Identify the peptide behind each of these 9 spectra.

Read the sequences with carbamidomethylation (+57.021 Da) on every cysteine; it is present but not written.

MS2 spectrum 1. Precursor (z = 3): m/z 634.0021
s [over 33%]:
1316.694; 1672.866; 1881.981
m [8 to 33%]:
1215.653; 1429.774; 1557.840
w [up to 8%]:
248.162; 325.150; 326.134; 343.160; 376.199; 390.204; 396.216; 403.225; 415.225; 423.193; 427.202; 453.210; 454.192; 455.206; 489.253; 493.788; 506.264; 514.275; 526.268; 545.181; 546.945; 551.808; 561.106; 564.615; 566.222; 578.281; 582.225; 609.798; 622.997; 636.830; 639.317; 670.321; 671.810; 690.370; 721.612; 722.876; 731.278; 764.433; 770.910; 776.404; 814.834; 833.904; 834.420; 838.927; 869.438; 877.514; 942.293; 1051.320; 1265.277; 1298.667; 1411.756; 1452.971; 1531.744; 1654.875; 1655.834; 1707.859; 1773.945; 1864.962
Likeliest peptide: QVDQLTNDKARVEVER
Certainty: good
Assigned peaks: y(11) = 1316.694, y(14) = 1672.866, y(12) = 1429.774, y(13) = 1557.840, y(10) = 1215.653, y(8)^2 = 493.788, y(11)-H2O = 1298.667, y(13)-NH3^2 = 770.910, y(14)-H2O = 1654.875, b(4)-NH3 = 454.192, b(3)-NH3 = 326.134, b(15)-H2O = 1707.859, y(3) = 403.225, y(12)-H2O = 1411.756, b(3) = 343.160, y(14)-NH3 = 1655.834, b(4)-H2O = 453.210, b(3)-H2O = 325.150

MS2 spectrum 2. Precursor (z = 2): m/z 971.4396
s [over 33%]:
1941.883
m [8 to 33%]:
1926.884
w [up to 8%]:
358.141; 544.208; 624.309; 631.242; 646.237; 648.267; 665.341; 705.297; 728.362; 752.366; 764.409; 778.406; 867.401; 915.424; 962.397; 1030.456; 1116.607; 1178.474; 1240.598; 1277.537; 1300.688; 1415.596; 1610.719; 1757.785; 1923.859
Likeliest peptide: SPFPVHVSEACNPNACR
Certainty: good
Assigned peaks: precursor = 1941.883, y(14) = 1610.719, y(15) = 1757.785, b(7) = 764.409, b(6) = 665.341, y(10) = 1178.474, y(8) = 962.397, y(11) = 1277.537

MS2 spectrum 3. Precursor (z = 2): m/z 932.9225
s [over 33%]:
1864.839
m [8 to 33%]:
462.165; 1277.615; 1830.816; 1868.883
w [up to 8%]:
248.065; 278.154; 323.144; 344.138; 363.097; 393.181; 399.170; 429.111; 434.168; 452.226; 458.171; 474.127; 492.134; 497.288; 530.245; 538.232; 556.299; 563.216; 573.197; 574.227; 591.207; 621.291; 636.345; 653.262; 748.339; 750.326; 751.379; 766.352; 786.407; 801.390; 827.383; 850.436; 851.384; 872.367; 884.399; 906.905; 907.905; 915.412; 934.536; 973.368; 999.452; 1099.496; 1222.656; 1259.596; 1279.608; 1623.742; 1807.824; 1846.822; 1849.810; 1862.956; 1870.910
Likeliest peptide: GHGATNDLTFTEEVDMK
Certainty: good
Assigned peaks: precursor = 1864.839, y(7) = 851.384, b(8) = 766.352, y(5) = 621.291, b(7) = 653.262, y(9) = 1099.496, y(2) = 278.154, b(4) = 323.144, y(6) = 750.326, b(6) = 538.232, y(15)-NH3^2 = 827.383, y(3) = 393.181, b(8)-H2O = 748.339, y(16) = 1807.824

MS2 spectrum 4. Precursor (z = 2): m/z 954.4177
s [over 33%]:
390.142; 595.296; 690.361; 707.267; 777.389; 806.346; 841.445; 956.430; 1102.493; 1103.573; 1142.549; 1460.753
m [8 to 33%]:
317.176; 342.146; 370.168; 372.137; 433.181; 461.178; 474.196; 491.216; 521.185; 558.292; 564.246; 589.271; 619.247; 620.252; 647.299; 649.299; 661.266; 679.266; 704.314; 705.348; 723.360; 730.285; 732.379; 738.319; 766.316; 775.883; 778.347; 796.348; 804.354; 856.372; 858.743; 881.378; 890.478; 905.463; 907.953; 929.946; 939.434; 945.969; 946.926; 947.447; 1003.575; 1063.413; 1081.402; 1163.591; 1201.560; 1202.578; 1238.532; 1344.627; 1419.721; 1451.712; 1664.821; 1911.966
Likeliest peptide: EDFEWVYTDQPHADR
Certainty: good
Assigned peaks: b(5) = 707.267, y(5) = 595.296, b(6) = 806.346, y(9) = 1102.493, b(4) = 521.185, y(8) = 939.434, y(6) = 723.360, y(6)-H2O = 705.348, y(10) = 1201.560, y(14)-NH3^2 = 881.378, a(6) = 778.347

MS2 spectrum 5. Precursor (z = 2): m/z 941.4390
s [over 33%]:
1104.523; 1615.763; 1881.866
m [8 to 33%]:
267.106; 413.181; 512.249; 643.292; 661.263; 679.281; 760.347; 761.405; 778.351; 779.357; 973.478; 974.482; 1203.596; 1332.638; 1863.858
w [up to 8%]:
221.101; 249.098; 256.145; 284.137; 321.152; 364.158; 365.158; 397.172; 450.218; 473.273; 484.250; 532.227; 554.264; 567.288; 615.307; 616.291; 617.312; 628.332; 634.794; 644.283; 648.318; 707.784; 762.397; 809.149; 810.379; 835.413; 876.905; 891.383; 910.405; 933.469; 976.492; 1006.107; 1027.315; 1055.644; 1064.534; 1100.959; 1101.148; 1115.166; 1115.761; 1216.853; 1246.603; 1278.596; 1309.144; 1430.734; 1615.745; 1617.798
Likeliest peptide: EHPWEVMPDLYFYR
Certainty: firm
Assigned peaks: precursor = 1881.866, y(12) = 1615.763, y(8) = 1104.523, y(7) = 973.478, PWE internal = 413.181, PWEV internal = 512.249, b(2) = 267.106, y(10) = 1332.638, PWEVM internal = 643.292, y(9) = 1203.596, b(5)-H2O = 661.263, y(5) = 761.405, b(6)-H2O = 760.347, b(5) = 679.281, b(6) = 778.351, y(4) = 648.318, y(2)-NH3 = 321.152, b(7)-H2O = 891.383, y(13)^2 = 876.905, b(3) = 364.158, b(4)-H2O = 532.227, b(2)-H2O = 249.098

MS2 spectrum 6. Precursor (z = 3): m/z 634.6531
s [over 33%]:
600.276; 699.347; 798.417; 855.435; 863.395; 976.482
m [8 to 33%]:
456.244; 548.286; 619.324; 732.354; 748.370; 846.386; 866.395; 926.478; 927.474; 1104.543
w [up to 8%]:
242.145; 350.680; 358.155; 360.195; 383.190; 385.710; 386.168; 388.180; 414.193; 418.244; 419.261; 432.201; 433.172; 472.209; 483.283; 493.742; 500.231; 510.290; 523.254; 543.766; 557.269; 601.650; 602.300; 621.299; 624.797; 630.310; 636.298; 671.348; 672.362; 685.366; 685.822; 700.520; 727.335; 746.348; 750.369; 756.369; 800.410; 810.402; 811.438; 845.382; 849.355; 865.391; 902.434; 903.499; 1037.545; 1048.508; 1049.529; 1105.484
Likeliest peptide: HDALYVVGALDEAMELR
Certainty: firm
Assigned peaks: b(6) = 699.347, b(7) = 798.417, y(7) = 863.395, b(8) = 855.435, b(5) = 600.276, y(8) = 976.482, y(5) = 619.324, y(10) = 1104.543, b(9) iso1 = 927.474, b(9) = 926.478, y(4) = 548.286, y(6) = 748.370, y(11)^2 = 602.300, y(7)-H2O = 845.382, y(10)-H2O^2 = 543.766, y(7)^2 = 432.201, a(6) = 671.348

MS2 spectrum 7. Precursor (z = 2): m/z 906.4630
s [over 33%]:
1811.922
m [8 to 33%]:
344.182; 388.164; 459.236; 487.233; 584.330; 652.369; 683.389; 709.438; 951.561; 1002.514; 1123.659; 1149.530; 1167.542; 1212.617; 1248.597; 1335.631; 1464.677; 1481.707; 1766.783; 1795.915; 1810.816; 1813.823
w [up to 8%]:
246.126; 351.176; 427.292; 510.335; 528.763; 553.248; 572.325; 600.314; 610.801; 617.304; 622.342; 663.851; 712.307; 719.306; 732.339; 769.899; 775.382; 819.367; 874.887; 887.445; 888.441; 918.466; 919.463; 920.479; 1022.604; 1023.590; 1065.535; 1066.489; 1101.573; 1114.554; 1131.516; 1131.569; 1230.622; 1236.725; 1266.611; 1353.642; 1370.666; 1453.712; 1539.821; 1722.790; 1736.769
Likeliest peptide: CIGGVIFFHETLYQK
Certainty: good
Assigned peaks: precursor = 1811.922, b(5) = 487.233, y(9) = 1212.617, a(5) = 459.236, b(4) = 388.164, y(5) = 652.369, y(8) = 1065.535, a(2) = 246.126, y(7) iso1 = 919.463, y(7) = 918.466, y(13)^2 = 769.899, a(6) = 572.325, b(6) = 600.314

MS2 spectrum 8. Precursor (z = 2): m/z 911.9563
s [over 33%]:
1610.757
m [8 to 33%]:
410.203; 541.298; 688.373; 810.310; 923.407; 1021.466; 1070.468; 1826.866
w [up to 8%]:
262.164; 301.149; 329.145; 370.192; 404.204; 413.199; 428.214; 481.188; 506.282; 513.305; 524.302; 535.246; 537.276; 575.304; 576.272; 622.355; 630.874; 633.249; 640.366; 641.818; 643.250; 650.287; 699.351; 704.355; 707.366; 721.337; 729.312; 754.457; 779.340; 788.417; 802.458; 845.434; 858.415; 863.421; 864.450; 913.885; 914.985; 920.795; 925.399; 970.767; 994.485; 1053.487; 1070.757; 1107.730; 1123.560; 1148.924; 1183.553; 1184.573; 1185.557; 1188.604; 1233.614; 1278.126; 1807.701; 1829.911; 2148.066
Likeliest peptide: VLPGSSVLFLCDMQEK
Certainty: firm
Assigned peaks: y(14) = 1610.757, y(6) = 810.310, b(6) = 541.298, y(8) = 1070.468, y(7) = 923.407, PGSSV internal = 428.214, PGSS internal = 329.145, y(9) = 1183.553, b(7)-H2O = 622.355, y(5) = 650.287, y(4) = 535.246, b(7) = 640.366, a(6) = 513.305, y(10)^2 = 641.818, y(5)-NH3 = 633.249

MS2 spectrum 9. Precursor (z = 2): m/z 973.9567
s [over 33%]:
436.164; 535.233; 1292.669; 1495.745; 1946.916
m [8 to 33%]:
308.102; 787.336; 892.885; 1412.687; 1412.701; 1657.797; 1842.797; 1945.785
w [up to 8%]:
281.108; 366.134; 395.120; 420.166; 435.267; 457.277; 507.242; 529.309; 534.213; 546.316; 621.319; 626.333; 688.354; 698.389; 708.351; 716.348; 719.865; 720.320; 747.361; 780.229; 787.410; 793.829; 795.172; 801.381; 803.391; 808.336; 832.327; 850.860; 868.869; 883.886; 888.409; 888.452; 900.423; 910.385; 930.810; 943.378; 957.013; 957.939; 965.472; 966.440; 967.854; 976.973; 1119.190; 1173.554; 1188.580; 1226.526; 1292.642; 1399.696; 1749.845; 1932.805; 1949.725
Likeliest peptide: FCQVPAGGAGGGTGGSGPGLSR
Certainty: good
Assigned peaks: precursor = 1946.916, b(4) = 535.233, b(3) = 436.164, y(18) = 1412.687, a(4) = 507.242, b(9) = 888.409, y(10) = 888.452, y(5) = 529.309, y(9) = 787.410, y(21)^2 = 900.423

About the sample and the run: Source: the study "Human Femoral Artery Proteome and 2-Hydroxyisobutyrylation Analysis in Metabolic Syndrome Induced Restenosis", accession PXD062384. Source species: Homo sapiens. Digested with trypsin. The instrument used was timsTOF Pro. Multiply charged fragments may be listed at their singly charged m/z, since the data were charge-deconvoluted.